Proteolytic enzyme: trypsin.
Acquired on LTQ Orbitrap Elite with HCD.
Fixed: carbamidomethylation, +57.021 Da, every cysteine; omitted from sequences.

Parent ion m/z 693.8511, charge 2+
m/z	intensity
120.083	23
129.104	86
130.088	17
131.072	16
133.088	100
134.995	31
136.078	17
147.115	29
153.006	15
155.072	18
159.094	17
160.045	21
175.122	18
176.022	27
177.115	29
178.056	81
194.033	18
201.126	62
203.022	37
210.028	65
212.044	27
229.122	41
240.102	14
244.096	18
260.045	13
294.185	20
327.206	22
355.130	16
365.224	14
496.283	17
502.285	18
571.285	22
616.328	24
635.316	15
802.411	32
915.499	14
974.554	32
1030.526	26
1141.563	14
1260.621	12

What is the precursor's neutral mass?
1385.688 Da, where the mass equals 2 times (m/z − 1.00728).

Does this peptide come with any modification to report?
No, none.

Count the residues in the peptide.
Number of residues: 11.

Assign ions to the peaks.
y1 (147.12); y2 (294.19); y3 (365.22); y4 (502.29); y5 (616.33); y6 (802.41); y7 (915.50); y8 (1030.53); b2 (229.12); y1-18 (129.10); y1-17 (130.09); y9-17 (1141.56); y9-17(2+) (571.29); y10-18(2+) (635.32); a2 (201.13); immonium F (120.08); immonium W (159.09)

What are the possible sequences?
VEQDLWNHAFK
Confidence: fairly confident, 90%
Runners-up: n/a

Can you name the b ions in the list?
b2.

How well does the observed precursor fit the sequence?
The theoretical m/z is 693.8437, which gives an error of +10.7 ppm.